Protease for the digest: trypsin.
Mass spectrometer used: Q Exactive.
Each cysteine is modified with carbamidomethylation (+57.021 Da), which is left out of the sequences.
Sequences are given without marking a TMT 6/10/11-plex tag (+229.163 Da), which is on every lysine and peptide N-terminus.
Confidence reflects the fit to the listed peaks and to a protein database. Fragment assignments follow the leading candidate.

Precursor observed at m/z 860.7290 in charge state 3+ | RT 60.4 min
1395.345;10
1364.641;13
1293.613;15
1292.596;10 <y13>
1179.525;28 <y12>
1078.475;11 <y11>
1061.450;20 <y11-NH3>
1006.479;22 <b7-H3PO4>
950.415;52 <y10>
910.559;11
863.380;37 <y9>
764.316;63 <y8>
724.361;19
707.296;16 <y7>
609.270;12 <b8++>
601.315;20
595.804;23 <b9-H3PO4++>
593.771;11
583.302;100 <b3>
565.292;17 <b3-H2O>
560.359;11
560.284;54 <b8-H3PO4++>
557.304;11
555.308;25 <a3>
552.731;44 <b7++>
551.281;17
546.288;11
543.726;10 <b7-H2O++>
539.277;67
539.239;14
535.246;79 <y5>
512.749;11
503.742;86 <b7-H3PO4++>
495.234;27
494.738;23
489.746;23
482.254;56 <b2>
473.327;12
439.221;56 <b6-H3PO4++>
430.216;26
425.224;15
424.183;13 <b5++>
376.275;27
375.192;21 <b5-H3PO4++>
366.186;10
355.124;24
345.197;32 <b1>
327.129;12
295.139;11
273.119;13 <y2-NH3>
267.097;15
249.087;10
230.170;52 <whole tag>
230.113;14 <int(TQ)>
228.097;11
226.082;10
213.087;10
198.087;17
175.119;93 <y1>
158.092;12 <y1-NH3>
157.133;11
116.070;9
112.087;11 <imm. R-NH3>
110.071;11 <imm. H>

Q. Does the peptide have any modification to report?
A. Yes, the peptide carries phosphorylation on S5.

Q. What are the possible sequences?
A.
1. DHTPS(ph)QELALTQSVGGDSSADR: 0.95

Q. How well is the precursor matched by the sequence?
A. The expected m/z is 860.7307, making the error -2.0 ppm.